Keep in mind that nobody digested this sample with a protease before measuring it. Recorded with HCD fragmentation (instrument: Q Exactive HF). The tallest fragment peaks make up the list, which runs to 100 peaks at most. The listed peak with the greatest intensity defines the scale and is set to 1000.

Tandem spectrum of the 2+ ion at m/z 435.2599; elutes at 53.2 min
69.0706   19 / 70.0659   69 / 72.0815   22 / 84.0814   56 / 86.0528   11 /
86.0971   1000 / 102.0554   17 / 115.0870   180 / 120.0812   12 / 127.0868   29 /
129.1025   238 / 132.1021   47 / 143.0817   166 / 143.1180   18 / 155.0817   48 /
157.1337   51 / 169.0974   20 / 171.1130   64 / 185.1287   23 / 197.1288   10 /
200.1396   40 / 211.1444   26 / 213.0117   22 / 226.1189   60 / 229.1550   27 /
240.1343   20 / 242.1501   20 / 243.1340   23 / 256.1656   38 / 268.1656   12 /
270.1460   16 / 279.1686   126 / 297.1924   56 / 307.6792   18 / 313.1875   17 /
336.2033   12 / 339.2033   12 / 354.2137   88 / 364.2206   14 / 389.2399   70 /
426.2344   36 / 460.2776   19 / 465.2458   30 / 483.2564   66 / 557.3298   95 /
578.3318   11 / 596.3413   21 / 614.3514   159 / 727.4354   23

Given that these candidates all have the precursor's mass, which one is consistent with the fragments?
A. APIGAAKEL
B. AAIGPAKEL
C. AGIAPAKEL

The answer is B. Matching b and y ions: 5 for A, 12 for B and 7 for C.

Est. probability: 0.99
Peak assignments:
70.07,P immonium
84.08,K-NH3 immonium
86.10,L/I immonium
102.06,E immonium
115.09,a2
127.09,GP-CO internal
132.10,y1
143.08,b2
143.12,IG-CO internal
155.08,GP internal
157.13,AI-CO internal
169.10,PA internal
171.11,IG internal
185.13,AI internal
200.14,AK internal
226.12,GPA internal
242.15,AIG internal
243.13,y2-H2O
256.17,b3
268.17,IGP internal
279.17,y5²⁺
297.19,PAK internal
307.68,y6²⁺
313.19,b4
339.20,AIGP internal
354.21,GPAK internal
364.22,y7²⁺
389.24,y3
426.23,PAKE internal
460.28,y4
557.33,y5
596.34,y6-H2O
614.35,y6
727.44,y7